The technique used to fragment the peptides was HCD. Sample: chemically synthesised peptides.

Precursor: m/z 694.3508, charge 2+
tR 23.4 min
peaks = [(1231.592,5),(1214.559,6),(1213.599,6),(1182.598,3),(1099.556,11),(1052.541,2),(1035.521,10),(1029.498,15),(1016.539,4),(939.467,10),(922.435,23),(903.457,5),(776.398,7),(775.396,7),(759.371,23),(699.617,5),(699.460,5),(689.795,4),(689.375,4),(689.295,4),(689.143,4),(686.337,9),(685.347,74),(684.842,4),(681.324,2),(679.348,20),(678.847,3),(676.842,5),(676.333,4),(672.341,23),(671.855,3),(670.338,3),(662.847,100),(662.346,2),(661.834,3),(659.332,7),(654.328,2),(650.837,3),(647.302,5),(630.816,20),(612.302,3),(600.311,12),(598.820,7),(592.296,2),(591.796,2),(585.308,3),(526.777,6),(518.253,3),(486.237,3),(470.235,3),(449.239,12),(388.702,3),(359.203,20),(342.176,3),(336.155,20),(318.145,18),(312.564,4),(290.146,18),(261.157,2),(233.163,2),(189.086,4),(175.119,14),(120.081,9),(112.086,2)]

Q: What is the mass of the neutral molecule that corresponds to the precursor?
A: Multiplying (m/z − 1.00728) by 2 gives a neutral mass of 1386.687 Da.

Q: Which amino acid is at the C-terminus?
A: Arginine, written R.

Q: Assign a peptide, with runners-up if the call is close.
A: STFLYSSSRPSR
Confidence: 99%
Runners-up: nothing close

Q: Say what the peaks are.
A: 112.086 = imm. R-NH3, 120.081 = imm. F, 175.119 = y1, 189.086 = b2, 233.163 = FL-CO internal, 261.157 = FL internal, 318.145 = b3-H2O, 336.155 = b3, 342.176 = y3-NH3, 359.203 = y3, 388.702 = y7^2, 449.239 = b4, 470.235 = y8^2, 526.777 = y9^2, 585.308 = y5-NH3, 591.796 = y10-NH3^2, 592.296 = y10-NH3^2+i, 600.311 = y10^2, 612.302 = b5, 650.837 = y11^2, 672.341 = y6-NH3, 681.324 = b6-H2O, 685.347 = precursor-H2O^2, 689.375 = y6, 759.371 = y7-NH3, 776.398 = y7, 922.435 = y8-NH3, 939.467 = y8, 1029.498 = b9, 1035.521 = y9-NH3, 1052.541 = y9, 1182.598 = y10-NH3, 1213.599 = b11

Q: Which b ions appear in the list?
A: b2, b3, b4, b5, b9 and b11.

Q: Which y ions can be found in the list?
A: y1, y3, y6, y7, y8, y9, y10 and y11.

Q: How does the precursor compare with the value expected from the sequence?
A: Theoretical m/z = 694.3519, thus error = -1.5 ppm.